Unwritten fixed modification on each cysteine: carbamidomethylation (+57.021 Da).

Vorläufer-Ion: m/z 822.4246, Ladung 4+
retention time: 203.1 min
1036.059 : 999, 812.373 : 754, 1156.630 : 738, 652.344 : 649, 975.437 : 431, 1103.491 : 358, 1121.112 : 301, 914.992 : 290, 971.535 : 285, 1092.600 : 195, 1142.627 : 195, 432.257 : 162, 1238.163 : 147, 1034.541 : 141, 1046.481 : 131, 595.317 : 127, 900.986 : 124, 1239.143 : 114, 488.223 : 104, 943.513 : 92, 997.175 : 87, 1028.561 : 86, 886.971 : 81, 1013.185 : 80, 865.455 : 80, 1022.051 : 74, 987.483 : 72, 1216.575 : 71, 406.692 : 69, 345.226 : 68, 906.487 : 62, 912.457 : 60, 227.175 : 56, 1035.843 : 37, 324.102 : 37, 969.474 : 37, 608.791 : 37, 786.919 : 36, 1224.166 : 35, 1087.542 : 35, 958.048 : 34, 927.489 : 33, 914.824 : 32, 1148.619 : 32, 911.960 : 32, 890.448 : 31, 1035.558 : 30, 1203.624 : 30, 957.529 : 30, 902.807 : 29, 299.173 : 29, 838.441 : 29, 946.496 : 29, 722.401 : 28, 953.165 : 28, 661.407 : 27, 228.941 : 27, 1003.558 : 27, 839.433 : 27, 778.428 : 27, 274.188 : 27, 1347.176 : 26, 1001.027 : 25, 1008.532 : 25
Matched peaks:
274.188 → y2
345.226 → y3
432.257 → y4
595.317 → y5
652.344 → y6
812.373 → y7
406.692 → y7++
975.437 → y8
488.223 → y8++
1046.481 → y9
1103.491 → y10
1216.575 → y11
608.791 → y11++
914.824 → y24+++
953.165 → y25+++
1034.541 → y27+++
299.173 → b3
865.455 → b15++
914.992 → b16++
971.535 → b17++
1036.059 → b18++
1092.600 → b19++
1121.112 → b20++
1156.630 → b21++
1238.163 → b22++
906.487 → b16-NH3++
324.102 → internal-YC
Rank 1: GQIMDAVIREYRPSLVLELGAYCGYSAVR 99%
PTMs: only the fixed ones; Formula: C145H232N40O43S2; Theoretical neutral mass: 3285.6638 Da; Precursor mass error: +1.7 ppm; Matched intensity: 77%; Bond coverage: 17 of 28; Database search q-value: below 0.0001; From protein: Catechol O-methyltransferase (Comt, O88587); Position in protein: 90-118; Species: Mus musculus; Measured neutral mass: 3285.669 Da

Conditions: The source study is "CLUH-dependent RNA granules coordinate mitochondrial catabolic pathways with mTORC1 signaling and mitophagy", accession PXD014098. This sample is of Mus musculus origin. Experimental condition: material: primary hepatocytes; genotype: liver-specific Cluh knockout. The sample was digested using trypsin. MS2 spectra: HCD, acquired on Q Exactive.